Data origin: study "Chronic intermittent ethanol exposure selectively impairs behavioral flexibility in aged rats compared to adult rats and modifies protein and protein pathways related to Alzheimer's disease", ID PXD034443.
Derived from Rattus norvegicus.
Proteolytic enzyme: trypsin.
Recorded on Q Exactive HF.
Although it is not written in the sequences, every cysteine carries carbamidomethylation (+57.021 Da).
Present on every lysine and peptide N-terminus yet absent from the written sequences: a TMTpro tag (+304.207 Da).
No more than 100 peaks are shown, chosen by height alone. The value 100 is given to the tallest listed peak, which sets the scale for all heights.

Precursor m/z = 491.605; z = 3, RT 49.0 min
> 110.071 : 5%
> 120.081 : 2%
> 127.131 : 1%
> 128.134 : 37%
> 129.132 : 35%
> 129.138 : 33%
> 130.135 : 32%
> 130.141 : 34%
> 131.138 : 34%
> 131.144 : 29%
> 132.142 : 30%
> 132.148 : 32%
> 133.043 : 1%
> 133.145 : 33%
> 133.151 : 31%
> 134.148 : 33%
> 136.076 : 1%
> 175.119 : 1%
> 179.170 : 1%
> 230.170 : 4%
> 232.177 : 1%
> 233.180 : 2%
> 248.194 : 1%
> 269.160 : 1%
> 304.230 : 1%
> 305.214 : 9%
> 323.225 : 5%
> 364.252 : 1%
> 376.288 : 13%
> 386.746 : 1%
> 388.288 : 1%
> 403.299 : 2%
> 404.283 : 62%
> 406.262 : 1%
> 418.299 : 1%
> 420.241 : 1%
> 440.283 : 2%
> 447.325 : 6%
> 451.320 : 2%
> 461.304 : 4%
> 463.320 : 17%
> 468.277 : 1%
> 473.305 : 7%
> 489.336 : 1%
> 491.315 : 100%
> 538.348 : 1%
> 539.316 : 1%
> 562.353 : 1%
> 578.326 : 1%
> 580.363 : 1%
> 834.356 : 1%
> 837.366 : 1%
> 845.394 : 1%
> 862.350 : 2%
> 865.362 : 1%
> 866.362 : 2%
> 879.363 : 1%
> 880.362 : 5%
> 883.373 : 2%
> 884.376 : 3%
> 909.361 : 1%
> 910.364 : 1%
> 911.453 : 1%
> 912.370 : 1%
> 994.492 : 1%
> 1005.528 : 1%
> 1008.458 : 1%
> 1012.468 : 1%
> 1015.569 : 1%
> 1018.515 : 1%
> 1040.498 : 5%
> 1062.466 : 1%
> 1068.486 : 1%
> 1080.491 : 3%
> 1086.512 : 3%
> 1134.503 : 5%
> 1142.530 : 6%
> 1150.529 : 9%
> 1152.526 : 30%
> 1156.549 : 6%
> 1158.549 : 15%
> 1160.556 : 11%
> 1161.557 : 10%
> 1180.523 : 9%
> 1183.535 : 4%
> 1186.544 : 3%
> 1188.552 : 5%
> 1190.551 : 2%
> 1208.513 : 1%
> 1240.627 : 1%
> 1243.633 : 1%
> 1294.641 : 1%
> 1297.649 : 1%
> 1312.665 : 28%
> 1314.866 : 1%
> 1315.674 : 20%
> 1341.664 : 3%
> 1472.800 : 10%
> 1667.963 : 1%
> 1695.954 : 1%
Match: no peptide assigned